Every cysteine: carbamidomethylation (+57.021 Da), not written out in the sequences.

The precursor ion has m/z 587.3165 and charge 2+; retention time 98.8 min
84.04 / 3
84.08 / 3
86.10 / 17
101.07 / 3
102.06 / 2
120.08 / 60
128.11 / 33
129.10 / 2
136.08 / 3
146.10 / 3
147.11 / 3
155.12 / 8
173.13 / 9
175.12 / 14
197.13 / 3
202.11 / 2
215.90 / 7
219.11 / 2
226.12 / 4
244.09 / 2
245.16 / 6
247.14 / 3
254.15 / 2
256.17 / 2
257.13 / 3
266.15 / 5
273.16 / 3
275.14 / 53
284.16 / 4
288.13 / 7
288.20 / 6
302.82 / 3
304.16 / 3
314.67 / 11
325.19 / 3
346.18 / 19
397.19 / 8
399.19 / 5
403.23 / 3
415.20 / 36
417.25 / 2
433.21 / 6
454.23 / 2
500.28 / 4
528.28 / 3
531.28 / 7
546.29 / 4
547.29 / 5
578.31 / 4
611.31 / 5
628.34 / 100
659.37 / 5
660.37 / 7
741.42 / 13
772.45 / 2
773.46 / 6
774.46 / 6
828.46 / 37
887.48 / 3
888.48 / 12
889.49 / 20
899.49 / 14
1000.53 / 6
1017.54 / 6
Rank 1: (+27.99)-VFASLPQVER (very likely)
Modified residues: formylation on the N-terminus | Chemical formula: C53H84N14O16 | Precursor error: -0.4 ppm | Share of listed intensity explained: 67% | Taxon: Mus musculus | Residues the ladder does not order: V1-F2
Interpreted peaks: y1 = 175.12; y2 = 304.16; y3 = 403.23; y4 = 531.28; y5 = 628.34; y5^2 = 314.67; y6 = 741.42; y7 = 828.46; y8 = 899.49; b2 = 275.14; b3 = 346.18; b4 = 433.21; b5 = 546.29; y5-NH3 = 611.31; b2-H2O = 257.13; b4-H2O = 415.20; b5-H2O = 528.28; a2 = 247.14; parent-H2O^2 = 578.31; internal FA = 219.11; internal PQ = 226.12; internal PQV = 325.19; internal PQVE = 454.23; imm(E-H2O) = 84.04; imm(L/I) = 86.10; imm(Q) = 101.07; imm(E) = 102.06; imm(F) = 120.08

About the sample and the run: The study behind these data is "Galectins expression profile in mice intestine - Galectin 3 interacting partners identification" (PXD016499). The sample material stems from Mus musculus. The sample: strain: C57BL/6; material: jejunum enterocytes. Protein digestion was performed with trypsin. Dissociation method: HCD.